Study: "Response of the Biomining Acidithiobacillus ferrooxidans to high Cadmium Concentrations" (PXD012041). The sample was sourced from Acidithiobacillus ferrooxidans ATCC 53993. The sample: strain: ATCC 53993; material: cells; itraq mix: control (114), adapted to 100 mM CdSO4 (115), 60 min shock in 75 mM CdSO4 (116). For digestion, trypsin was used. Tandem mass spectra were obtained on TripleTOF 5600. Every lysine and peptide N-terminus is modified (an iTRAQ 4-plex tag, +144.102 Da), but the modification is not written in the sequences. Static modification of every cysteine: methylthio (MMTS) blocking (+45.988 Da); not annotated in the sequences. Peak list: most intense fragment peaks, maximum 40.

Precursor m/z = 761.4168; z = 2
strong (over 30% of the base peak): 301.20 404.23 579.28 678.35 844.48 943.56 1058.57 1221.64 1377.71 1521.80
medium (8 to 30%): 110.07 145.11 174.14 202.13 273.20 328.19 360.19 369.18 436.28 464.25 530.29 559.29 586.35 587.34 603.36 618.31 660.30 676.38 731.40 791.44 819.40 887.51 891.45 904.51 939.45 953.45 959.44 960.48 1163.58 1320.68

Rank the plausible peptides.
GVYDVLIVDTAGR (prob. 0.99)

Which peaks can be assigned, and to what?
a1 174.14, a2 273.20, b2 301.20, y4 404.23, a3 436.28, b3 464.25, b4 579.28, y6 618.31, b5 678.35, y7 731.40, b6 791.44, y8 844.48, b7 904.51, y9 943.56, y10 1058.57, y11 1221.64

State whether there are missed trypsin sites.
None present.

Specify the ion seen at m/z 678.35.
mz=678.35; ion=b5; description=the first 5 residues (GVYDV), charge 1+

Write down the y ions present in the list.
y4, y6, y7, y8, y9, y10 and y11.

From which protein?
Signal recognition particle protein (ffh, A0A2W1KNE9), residues 182 to 194; it is shared, with other genes numbering 1.